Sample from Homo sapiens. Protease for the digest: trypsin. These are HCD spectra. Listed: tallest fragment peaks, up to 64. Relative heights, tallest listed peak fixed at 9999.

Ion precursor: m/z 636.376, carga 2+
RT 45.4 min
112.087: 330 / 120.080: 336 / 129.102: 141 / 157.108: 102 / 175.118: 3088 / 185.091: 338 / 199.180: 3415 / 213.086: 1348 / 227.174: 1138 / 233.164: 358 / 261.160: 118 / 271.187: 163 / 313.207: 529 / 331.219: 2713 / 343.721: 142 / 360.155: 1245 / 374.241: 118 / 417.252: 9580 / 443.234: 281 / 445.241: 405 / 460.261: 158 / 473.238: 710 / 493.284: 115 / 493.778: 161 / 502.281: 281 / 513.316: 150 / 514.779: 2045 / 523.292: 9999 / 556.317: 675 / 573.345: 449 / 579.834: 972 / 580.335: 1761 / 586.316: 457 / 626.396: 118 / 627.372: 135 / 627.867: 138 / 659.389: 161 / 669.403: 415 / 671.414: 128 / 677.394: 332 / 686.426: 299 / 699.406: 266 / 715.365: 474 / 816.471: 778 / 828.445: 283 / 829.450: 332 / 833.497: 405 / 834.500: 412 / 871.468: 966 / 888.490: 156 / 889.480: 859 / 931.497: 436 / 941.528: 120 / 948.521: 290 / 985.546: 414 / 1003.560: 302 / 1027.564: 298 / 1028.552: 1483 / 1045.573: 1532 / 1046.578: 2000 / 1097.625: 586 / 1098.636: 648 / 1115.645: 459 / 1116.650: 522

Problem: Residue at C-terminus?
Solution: That is arginine (R).

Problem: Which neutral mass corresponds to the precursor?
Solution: 1270.737 Da, obtained as 2 × (m/z − 1.00728).

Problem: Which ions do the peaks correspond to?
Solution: immonium R-NH3 at 112.087, immonium F at 120.080, y1-H2O at 157.108, y1 at 175.118, PD-CO internal at 185.091, a2 at 199.180, PD internal at 213.086, b2 at 227.174, FL-CO internal at 233.164, FL internal at 261.160, y2-H2O at 313.207, y2 at 331.219, y5^2+ at 343.721, PDF internal at 360.155, FLL internal at 374.241, y6^2+ at 417.252, y3-NH3 at 443.234, y3 at 460.261, LPDF internal at 473.238, y8-NH3^2+ at 514.779, y8^2+ at 523.292, y4-NH3 at 556.317, y4 at 573.345, y9^2+ at 579.834, b5 at 586.316, p-H2O^2+ at 627.372, p-NH3^2+ at 627.867, y5-NH3 at 669.403, a6 at 671.414, y5 at 686.426, b6 at 699.406, PDFLLE internal at 715.365, y6-NH3 at 816.471, y6 at 833.497, y6 iso1 at 834.500, y7-NH3 at 931.497, b8 at 941.528, y7 at 948.521, y8-H2O at 1027.564, y8-NH3 at 1028.552, y8 at 1045.573, y8 iso1 at 1046.578, b9 at 1097.625, b9 iso1 at 1098.636

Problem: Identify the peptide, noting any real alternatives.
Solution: {"LLPDFLLERR": "high"}

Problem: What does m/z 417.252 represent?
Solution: m/z: 417.252 | Ion: y6^2+ | Description: the last 6 residues (FLLERR), charge 2+